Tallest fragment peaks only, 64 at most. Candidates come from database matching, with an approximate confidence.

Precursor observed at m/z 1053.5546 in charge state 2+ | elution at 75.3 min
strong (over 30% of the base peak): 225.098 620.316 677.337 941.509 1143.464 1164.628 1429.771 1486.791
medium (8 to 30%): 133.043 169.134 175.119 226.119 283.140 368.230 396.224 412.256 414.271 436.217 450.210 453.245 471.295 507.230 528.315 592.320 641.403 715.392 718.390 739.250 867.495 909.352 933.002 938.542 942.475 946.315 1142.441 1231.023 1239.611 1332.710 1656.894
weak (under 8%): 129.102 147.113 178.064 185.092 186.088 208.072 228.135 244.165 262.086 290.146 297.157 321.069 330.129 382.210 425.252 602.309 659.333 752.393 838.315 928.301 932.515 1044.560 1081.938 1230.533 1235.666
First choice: SHPQGLGPPAPEAPELGGPGLK 99%
Mods: none; Theoretical neutral mass: 2105.0906 Da; Share of listed intensity explained: 68%; Cleavages seen: 14 of 21; From protein: Dual oxidase 2 (DUOX2, Q9NRD8); Position in protein: 975-996; Observed mass: 2105.095 Da
Fragment ions: 129.102 = y1-H2O | 147.113 = y1 | 186.088 = int. QG | 225.098 = b2 | 226.119 = int. PQ | 228.135 = int. GLG | 283.140 = int. PQG | 396.224 = int. PQGL | 414.271 = y4 | 450.210 = b4 | 453.245 = int. PQGLG | 471.295 = y5 | 507.230 = b5 | 528.315 = y6 | 592.320 = a6 | 602.309 = b6-H2O | 620.316 = b6 | 641.403 = y7 | 659.333 = b7-H2O | 677.337 = b7 | 715.392 = y15²⁺ | 867.495 = y9 | 933.002 = y20-NH3²⁺ | 941.509 = y20²⁺ | 942.475 = b10 | 1164.628 = y12 | 1235.666 = y13 | 1239.611 = b13 | 1332.710 = y14 | 1429.771 = y15 | 1486.791 = y16 | 1656.894 = y18

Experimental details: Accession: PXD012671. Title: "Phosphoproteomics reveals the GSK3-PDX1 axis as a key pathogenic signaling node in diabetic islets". Species in the dataset: Homo sapiens and Mus musculus. Enzymatic digestion was performed using trypsin. How were the spectra acquired? On Q Exactive, using HCD.